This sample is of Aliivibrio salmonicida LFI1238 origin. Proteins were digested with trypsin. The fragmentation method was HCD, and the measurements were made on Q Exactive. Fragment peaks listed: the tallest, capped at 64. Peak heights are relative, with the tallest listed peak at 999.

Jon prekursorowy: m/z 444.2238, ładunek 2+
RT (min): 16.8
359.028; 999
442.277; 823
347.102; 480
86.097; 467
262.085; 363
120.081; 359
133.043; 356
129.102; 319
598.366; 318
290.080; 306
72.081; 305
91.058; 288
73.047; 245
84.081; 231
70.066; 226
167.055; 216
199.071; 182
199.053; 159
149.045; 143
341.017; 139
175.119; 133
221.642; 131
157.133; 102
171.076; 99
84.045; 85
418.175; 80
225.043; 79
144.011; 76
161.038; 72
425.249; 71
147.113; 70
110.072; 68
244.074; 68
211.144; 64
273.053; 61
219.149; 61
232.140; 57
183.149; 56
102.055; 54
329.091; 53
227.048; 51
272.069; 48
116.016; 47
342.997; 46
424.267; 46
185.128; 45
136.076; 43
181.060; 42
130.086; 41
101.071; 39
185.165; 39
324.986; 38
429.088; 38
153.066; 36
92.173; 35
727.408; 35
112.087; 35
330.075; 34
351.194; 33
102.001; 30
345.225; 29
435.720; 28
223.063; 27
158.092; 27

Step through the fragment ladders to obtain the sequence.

Charge 2+ and m/z 444.2238 put the neutral mass of the precursor at 886.433 Da.

y series, C-terminal residue first, counted from water plus a proton (19.018):
y1 175.119: +156.101 = R
y2 232.140: +57.021 = G
y3 345.225: +113.085 = L/I
y4 442.277: +97.052 = P
y? 598.366: +156.089 = a gap consistent with R, or G + V
y? 727.408: +129.042 = E
Going from the last y ion to the whole peptide (MH+): 160.03 = C(+57.02)

b series | from N-terminus | start H+ (1.007):
b2 290.080: +289.073 = a gap consistent with C(+57.02) + E
b3 347.102: +57.022 = G

Between the cleavages of b 347.102 and y 442.277, by the precursor mass: 99.07 = V

The match is the peptide C[+57.0215]EGVPLGR. Its calculated mass is 886.433 Da. Note that the steps do not separate L from I.

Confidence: near certain, 99%
Peak identities:
imm. P: 70.066
imm. V: 72.081
imm. E-H2O: 84.045
imm. L/I: 86.097
imm. E: 102.055
imm. R-NH3: 112.087
a1: 133.043
y1-NH3: 158.092
y1: 175.119
internal-PL-CO: 183.149
internal-PL: 211.144
y4++: 221.642
y2: 232.140
a2: 262.085
b2-H2O: 272.069
b2: 290.080
b3-H2O: 329.091
y3: 345.225
b3: 347.102
y4-H2O: 424.267
y4-NH3: 425.249
y4: 442.277
y6: 598.366
y7: 727.408